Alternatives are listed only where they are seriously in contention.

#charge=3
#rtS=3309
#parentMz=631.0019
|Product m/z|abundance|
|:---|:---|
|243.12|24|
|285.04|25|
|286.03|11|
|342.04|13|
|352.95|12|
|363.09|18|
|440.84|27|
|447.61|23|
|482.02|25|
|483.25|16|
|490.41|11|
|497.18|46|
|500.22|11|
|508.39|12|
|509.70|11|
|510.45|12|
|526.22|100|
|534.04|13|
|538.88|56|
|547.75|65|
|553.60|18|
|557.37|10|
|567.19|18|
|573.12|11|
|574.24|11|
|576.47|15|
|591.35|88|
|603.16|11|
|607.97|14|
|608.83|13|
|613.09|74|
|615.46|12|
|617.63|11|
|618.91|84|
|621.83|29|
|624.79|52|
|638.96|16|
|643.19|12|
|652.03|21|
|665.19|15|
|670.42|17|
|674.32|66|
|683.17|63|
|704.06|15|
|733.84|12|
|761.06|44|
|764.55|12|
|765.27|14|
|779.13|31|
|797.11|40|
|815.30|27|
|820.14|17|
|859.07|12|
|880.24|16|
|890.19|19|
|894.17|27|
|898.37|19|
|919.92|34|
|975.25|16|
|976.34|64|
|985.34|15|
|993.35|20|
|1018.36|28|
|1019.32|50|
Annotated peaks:
363.09 y3 +TSR
526.22 y4 +Y
638.96 y5 +I
797.11 y7 +GT
898.37 y8 +T
894.17 b9
447.61 b9(2+)
993.35 b10 +V
497.18 b10(2+)
547.75 b11(2+) +T
576.47 b12(2+) +G
683.17 b14(2+) +TI
815.30 b16(2+) +YT
859.07 b17(2+) +S
880.24 y8-H2O
674.32 b14-H2O(2+)
624.79 prec-H2O(3+)
Candidates, best first:
  TLHAGDSVLVTGTIYTSR	confident, 99%
Mods: none | Elemental formula: C82H135N23O28 | Precursor error: -0.4 ppm | Bonds covered: 9 of 17 | Order not shown by the fragments: T1-L9

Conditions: The digestion used trypsin. Acquisition details: instrument Orbitrap Fusion Lumos, fragmentation CID. The fragment scans are low resolution (about ±0.5 m/z).